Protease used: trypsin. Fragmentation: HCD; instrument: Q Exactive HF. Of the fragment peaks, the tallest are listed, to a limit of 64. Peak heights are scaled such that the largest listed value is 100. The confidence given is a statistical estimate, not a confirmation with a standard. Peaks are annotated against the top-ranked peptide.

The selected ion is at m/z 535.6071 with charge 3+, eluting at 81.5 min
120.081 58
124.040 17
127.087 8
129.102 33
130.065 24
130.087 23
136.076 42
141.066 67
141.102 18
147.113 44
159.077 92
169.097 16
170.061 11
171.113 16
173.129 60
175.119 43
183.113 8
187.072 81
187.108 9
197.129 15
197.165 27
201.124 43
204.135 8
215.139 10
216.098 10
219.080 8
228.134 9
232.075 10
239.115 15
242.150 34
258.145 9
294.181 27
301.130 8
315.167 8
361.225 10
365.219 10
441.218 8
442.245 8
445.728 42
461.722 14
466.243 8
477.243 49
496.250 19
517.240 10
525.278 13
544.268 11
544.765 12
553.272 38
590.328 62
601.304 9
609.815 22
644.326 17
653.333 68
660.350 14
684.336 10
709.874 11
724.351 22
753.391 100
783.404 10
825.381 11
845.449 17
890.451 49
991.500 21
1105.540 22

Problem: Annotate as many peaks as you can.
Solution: immonium Y (136.076) | a2 (159.077) | IS-CO internal (173.129) | y1 (175.119) | IS-H2O internal (183.113) | b2 (187.072) | IS internal (201.124) | NT internal (216.098) | LN internal (228.134) | TH internal (239.115) | HY internal (301.130) | SLN internal (315.167) | y7++ (445.728) | LNTH internal (466.243) | y4 (477.243) | y8++ (496.250) | y9-H2O++ (544.268) | y9-NH3++ (544.765) | y9++ (553.272) | y5 (590.328) | y10-NH3++ (601.304) | y10++ (609.815) | y11-H2O++ (644.326) | y11++ (653.333) | y12++ (709.874) | y6 (753.391) | y7 (890.451) | y8 (991.500) | y9 (1105.540)

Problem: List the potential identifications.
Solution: GEISLNTHYLSTNR, very high

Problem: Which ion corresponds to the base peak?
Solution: The signal at m/z 753.391 corresponds to y6, namely the last 6 residues (YLSTNR), charge 1+.

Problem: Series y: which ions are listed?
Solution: y1, y4, y5, y6, y7, y8, y9, y10, y11 and y12.